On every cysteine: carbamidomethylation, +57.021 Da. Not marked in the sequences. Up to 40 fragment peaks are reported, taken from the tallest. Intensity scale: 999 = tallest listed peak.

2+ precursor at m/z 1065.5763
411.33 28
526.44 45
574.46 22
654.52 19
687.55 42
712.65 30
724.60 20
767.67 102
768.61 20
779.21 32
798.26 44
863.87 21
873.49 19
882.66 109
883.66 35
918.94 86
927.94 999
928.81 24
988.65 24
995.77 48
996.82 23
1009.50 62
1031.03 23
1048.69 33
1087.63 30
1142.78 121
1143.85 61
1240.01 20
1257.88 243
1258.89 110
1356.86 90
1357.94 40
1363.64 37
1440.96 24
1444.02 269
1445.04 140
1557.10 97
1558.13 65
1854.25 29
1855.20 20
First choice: LYPSLLSVDFLDLQHELK, confident, 99%
PTMs: none | Chemical formula: C100H156N22O29 | Calculated mass: 2129.1409 Da | Error: -1.3 ppm | Matched intensity: 88% | Bonds covered: 12 of 17 | Protein match: Ribulose-phosphate 3-epimerase (rpe, A0A0H3K7Q8) | Protein positions: 4-21 | Protein's organism: Staphylococcus aureus | Residues the ladder does not order: P3-L5, H15-K18
Assignments: y4 = 526.44; y5 = 654.52; y6 = 767.67; y7 = 882.66; y8 = 995.77; y9 = 1142.78; y10 = 1257.88; y11 = 1356.86; y12 = 1444.02; y13 = 1557.10; y13 2+ = 779.21; y16 2+ = 927.94; y17 2+ = 1009.50; b5 = 574.46; b6 = 687.55; b9 = 988.65; y16-H2O 2+ = 918.94; y6 isotope = 768.61; y7 isotope = 883.66; y8 isotope = 996.82; y9 isotope = 1143.85; y10 isotope = 1258.89; y11 isotope = 1357.94; y12 isotope = 1445.04; y13 isotope = 1558.13

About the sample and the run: Sample from Staphylococcus aureus subsp. aureus str. Newman. Recorded for this sample: strain: Newman; material: cells; medium: chemically defined medium without methionine; treatment: methionine addition after methionine deprivation; dose: 10 mM methionine; time: 60 min after methionine addition; method: Orbitrap Elite, label-free. The protease used was trypsin. Fragmentation technique: CID. Low-resolution MS/MS; allow 0.5 m/z on fragment masses.